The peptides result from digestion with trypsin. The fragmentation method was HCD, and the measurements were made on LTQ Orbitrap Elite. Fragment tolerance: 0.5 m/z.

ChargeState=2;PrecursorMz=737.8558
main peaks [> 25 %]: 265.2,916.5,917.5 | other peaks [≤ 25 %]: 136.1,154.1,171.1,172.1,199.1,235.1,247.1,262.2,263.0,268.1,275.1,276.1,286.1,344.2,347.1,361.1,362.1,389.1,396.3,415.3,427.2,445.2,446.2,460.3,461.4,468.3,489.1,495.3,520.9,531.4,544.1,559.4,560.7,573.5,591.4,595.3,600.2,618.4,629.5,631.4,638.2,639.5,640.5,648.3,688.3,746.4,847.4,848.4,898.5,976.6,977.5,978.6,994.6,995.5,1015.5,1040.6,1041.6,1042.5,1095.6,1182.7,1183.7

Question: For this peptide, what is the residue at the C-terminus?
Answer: Lysine (K)

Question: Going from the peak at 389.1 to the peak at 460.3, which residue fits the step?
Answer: The residue matching the gap of 71.2 is alanine (A), residue mass 71.0.

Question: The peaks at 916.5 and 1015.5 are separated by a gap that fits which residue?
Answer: Difference 99.0, in line with valine (V) (residue mass 99.1).

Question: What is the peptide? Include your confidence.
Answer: LGAM[Oxidation]AVPMGPGNTDK
ID confidence: almost certain

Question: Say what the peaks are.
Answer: y9 = 916.5; y9+i = 917.5; b2 = 171.1; b5 = 460.3; y2 = 262.2; y7 = 688.3; b12-17 = 1095.6; a6 = 531.4; b6 = 559.4; y6 = 631.4; y9-18 = 898.5; y10 = 1015.5; b4 = 389.1; b2-17 = 154.1

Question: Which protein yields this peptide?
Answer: Phenylacetate-coenzyme A ligase (Ccel_1392, B8I1E8, Ruminiclostridium cellulolyticum), residues 137 to 151.

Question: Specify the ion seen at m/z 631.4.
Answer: The signal at m/z 631.4 is annotated y6: the last 6 residues (PGNTDK), charge 1+.